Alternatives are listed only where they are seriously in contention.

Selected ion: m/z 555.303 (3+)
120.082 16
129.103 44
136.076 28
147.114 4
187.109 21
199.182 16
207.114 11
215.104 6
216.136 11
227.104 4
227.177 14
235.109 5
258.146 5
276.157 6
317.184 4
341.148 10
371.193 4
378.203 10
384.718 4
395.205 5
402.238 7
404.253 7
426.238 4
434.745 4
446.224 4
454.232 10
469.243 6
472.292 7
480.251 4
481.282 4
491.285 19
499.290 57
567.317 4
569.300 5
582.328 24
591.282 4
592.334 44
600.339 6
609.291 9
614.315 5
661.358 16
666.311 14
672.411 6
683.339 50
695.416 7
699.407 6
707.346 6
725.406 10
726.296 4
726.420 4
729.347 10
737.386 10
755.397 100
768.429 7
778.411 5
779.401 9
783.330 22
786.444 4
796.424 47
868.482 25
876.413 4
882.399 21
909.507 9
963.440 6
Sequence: DVKPENLLYTSKEK
Confidence: confident, 99%
Formula: C74H122N18O25
Share of listed intensity explained: 69%
Bond coverage: 11 of 13
From protein: MAP kinase-activated protein kinase 3 (MAPKAPK3, Q16644)
Residues: 166-179
Organism: Homo sapiens
Measured neutral mass: 1662.887 Da
Order taken from the database: D1-V2, P4-E5
Marked peaks:
ion	m/z
y1	147.114
y2	276.157
y3	404.253
y4	491.285
y5	592.334
y6	755.397
y6(2+)	378.203
y7	868.482
y7(2+)	434.745
y11(2+)	661.358
y12(2+)	725.406
b2	215.104
b5	569.300
b6	683.339
b7	796.424
b8	909.507
y1-18	129.103
y2-18	258.146
y6-18	737.386
b6-17	666.311
b7-18	778.411
b7-17	779.401
a2	187.109
a7	768.429
internal LL-28	199.182
internal SK	216.136
internal PE	227.104
internal LL	227.177
internal TSK	317.184
internal PEN	341.148
internal TSKE	446.224
internal PENL	454.232
internal KPEN	469.243
internal YTSK	480.251
internal PENLL	567.317
Y immonium	136.076

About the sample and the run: Species of origin: Homo sapiens. Digestion was done with trypsin. For these spectra the fragmentation method was HCD.